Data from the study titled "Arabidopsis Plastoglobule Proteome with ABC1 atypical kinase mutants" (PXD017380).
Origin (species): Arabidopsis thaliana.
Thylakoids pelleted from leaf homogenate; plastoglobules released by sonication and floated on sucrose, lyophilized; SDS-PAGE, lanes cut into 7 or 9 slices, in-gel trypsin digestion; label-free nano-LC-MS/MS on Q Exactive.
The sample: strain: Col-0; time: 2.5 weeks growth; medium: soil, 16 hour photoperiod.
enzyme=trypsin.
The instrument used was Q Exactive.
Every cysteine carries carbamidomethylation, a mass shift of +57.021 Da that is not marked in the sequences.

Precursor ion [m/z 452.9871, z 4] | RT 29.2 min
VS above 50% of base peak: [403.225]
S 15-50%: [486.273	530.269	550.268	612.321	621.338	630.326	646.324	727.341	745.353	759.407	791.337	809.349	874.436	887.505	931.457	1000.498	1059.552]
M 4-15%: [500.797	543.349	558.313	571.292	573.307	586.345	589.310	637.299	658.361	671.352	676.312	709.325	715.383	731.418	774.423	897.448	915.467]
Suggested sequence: IKTDKPFGIN[Deamidated]GSM[Oxidation]DLR
Match probability: 0.85
Lower-ranked matches: none close
Molecular formula: C78H129N21O26S | Calculated mass: 1807.9138 Da | Error: +3.0 ppm | Share of listed intensity explained: 50% | Backbone bonds with an ion: 7 of 15 | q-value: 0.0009 | Precursor neutral mass: 1807.919 Da | Order not shown by the fragments: I1-K5, P6-G8, D14-R16
Ion assignments: 403.225 [y3] | 550.268 [y4] | 637.299 [y5] | 809.349 [y7] | 586.345 [b5] | 887.505 [b8] | 500.797 [b9++] | 558.313 [b10++] | 630.326 [b12++] | 676.312 [y6-H2O] | 745.353 [y7-CH4SO] | 791.337 [y7-H2O] | 621.338 [b12-H2O++]